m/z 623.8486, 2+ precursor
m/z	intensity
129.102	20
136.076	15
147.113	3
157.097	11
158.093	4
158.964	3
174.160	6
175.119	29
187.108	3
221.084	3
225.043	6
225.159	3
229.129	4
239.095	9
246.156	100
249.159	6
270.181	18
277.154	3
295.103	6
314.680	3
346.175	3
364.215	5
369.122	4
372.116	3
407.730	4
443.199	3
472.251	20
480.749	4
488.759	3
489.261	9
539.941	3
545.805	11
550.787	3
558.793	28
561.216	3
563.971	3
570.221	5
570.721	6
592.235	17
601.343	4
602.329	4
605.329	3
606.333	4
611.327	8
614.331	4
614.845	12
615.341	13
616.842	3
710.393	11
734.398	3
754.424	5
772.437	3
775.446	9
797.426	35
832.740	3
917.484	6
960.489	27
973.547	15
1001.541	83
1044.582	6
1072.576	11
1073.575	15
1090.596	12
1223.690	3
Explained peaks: y1 (175.12) | y2 (246.16) | y4 (472.25) | y5++ (314.68) | y6++ (364.22) | y7++ (407.73) | y8++ (489.26) | y9 (1090.60) | y9++ (545.81) | b2 (157.10) | b3 (270.18) | b7 (775.45) | b9 (1001.54) | b10 (1072.58) | y1-NH3 (158.09) | y2-NH3 (229.13) | y5-NH3 (611.33) | y6-NH3 (710.39) | y7-NH3 (797.43) | y8-NH3 (960.49) | y8-NH3++ (480.75) | y9-NH3 (1073.58) | a2 (129.10) | a9 (973.55) | a10 (1044.58) | p-H2O++ (614.85) | p-NH3++ (615.34) | int. SV (187.11) | int. LY-CO (249.16) | int. LY (277.15) | Imm-Y (136.08)
Proposed peptide: GVLYSVRPEAR, probability 99%
Modified residues: none | Chemical formula: C55H91N17O16 | Precursor mass error: -0.3 ppm | Bond coverage: 8 of 10 | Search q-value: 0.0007 | Precursor neutral mass: 1245.683 Da

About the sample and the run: Proteins were cut into peptides with trypsin. Data acquired on Q Exactive HF.